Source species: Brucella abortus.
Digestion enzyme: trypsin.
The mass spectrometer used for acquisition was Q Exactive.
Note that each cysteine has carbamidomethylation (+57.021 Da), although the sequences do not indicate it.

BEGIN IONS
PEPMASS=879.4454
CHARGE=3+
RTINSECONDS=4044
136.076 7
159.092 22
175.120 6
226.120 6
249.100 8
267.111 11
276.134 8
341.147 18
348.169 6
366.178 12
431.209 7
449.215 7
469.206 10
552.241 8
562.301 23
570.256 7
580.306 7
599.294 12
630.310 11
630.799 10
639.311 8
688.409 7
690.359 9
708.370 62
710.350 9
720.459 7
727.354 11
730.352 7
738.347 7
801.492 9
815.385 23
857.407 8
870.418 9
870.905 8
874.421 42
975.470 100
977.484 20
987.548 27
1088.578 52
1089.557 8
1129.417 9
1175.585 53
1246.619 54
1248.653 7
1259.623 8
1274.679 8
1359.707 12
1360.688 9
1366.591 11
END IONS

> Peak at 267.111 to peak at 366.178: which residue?
The residue mass of valine (V) is 99.068, which matches the gap of 99.067.

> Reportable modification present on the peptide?
No, none to report.

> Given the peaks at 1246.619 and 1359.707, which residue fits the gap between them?
The residue mass of leucine or isoleucine (L/I) is 113.084, which matches the gap of 113.088.

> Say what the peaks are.
136.076 is imm Y | 175.120 is y1 | 226.120 is int. QP | 249.100 is b2-H2O | 267.111 is b2 | 276.134 is int. FQ | 341.147 is int. PEN | 348.169 is b3-H2O | 366.178 is b3 | 449.215 is b4-H2O | 469.206 is int. QPEN | 562.301 is b5-H2O | 570.256 is int. PENQT | 580.306 is b5 | 599.294 is y4 | 630.310 is b11-H2O++ | 630.799 is b11-NH3++ | 639.311 is b11++ | 690.359 is b6-H2O | 708.370 is b6 | 727.354 is y5 | 874.421 is y6 | 975.470 is y7 | 1175.585 is y9 | 1246.619 is y10 | 1359.707 is y11

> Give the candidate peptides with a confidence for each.
- EHVTIQPENQTLASITFQNYFR, 0.99

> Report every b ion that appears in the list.
b2, b3, b5, b6 and b11.

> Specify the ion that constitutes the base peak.
What appears at m/z 975.470 is y7, namely the last 7 residues (TFQNYFR), charge 1+.